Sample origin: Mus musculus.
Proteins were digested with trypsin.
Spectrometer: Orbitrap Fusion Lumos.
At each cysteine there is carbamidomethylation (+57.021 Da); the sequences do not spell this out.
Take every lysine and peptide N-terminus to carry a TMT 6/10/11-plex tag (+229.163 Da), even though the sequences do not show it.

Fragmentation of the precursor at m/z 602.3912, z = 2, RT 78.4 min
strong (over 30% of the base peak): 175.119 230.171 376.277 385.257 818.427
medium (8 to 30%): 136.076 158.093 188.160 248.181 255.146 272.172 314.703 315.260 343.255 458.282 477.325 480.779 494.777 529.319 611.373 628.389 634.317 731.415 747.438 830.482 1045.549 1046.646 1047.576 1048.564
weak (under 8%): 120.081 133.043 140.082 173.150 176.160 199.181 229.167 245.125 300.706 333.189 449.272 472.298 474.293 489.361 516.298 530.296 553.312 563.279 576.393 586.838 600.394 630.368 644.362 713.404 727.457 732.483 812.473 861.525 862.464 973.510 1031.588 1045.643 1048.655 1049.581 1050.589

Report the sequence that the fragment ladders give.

Precursor (2+) at m/z 602.3912: neutral mass 1202.768 Da.

The y series goes from the C-terminus, and its starting value is water plus a proton (19.018):
y1 376.277: +357.259 = K(+229.16)
y2 477.325: +101.048 = T
y3 576.393: +99.068 = V
y 732.483: +156.090 = a gap (could be R, or G + V, in either order)
y 861.525: +129.042 = E
The gap from the last y ion to the whole peptide (MH+) is 342.25, which corresponds to L/I with the terminal +229.16

We read the b series from the N-terminus, starting from a proton (1.007):
b1 343.255: +342.248 = L/I with the terminal +229.16
b2 472.298: +129.043 = E
b3 529.319: +57.021 = G
b4 628.389: +99.070 = V
b5 727.457: +99.068 = V
Gap between the last b ion and the whole peptide (MH+, less water): 458.31 = a gap (could be K(+229.16) + T, in either order)

The match is LEGVVTK (calculated mass 1202.764 Da). Note that the steps do not separate L from I.

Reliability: firm
Peak identities: 376.28 [y1], 477.33 [y2], 576.39 [y3], 732.48 [y5], 861.53 [y6], 343.26 [b1], 472.30 [b2], 529.32 [b3], 628.39 [b4], 727.46 [b5], 315.26 [a1], 600.39 [a4], 230.17 [intact tag]